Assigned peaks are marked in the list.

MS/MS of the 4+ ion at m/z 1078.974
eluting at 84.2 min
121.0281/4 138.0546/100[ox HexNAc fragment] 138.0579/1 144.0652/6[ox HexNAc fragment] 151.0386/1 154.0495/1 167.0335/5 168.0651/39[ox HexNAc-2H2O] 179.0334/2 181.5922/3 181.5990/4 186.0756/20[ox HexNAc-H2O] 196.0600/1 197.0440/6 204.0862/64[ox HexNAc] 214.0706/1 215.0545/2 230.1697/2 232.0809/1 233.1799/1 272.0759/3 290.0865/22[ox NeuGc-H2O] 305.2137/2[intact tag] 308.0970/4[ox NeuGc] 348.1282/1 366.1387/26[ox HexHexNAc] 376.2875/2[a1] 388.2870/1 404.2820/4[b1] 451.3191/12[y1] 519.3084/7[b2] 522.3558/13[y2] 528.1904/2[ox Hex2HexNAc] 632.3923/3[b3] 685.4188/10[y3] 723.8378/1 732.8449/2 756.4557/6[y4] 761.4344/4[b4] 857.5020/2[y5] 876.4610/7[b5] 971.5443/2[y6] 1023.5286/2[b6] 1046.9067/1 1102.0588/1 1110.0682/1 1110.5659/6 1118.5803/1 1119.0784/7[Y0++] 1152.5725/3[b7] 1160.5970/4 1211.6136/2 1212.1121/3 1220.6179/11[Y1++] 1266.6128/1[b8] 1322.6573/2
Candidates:
- (tmtpro)-VDLEDFEN(HexNAc4Hex4NeuGc2)NTAYAK(tmtpro) with an M+1 precursor - 90%
Modifications: a TMTpro tag on the N-terminus, an N-glycan of composition HexNAc4Hex4NeuGc2 on N8 and a TMTpro tag on K14; Elemental formula: C165[13C]14H281N25[15N]4O91; Calculated mass: 4310.8603 Da; Bond coverage: 13 of 13; Protein match: Microfibril-associated glycoprotein 4 (Mfap4, Q9D1H9); Protein positions: 132-145

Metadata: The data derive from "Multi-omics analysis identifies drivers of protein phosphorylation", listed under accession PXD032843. Taxon: Mus musculus. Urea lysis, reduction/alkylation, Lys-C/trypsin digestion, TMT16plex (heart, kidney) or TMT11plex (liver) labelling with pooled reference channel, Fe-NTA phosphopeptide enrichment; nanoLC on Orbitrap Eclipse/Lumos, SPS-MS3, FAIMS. Proteins were digested with trypsin. The technique used to fragment the peptides was HCD.